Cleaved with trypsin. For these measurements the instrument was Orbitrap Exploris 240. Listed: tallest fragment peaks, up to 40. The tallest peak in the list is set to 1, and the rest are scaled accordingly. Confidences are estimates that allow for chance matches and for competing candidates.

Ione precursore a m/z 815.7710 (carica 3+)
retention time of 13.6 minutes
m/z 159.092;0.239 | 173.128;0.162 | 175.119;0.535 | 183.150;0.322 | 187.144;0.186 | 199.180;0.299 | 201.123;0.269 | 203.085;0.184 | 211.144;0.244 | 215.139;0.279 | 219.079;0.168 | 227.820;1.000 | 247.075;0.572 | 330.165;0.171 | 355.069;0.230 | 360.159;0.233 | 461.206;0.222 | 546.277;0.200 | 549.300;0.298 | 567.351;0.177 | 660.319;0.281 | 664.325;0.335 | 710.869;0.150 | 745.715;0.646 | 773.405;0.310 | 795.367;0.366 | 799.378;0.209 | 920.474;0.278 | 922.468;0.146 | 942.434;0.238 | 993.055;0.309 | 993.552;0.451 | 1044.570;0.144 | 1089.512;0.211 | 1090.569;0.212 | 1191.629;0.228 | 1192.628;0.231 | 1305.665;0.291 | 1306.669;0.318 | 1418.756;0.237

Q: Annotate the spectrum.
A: 159.092 imm. W | 175.119 y(1) | 219.079 a(2) | 247.075 b(2) | 330.165 int DIT | 360.159 b(3) | 461.206 b(4) | 546.277 y(4) | 567.351 int PIIDK | 660.319 y(5) | 773.405 y(6) | 920.474 y(7) | 993.055 y(17)++ | 993.552 y(17)++ M+1 | 1090.569 y(9) | 1191.629 y(10) | 1192.628 y(10) M+1 | 1305.665 y(11) | 1306.669 y(11) M+1 | 1418.756 y(12)

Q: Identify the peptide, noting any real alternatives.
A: MDITPIIDKLNTGLFINGQWR, probability 99%

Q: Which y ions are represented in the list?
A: y1, y4, y5, y6, y7, y9, y10, y11, y12 and y17.

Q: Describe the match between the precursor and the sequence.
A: The calculated m/z comes out at 815.7701, for an error of +1.0 ppm.

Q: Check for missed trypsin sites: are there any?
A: 1 (after K9).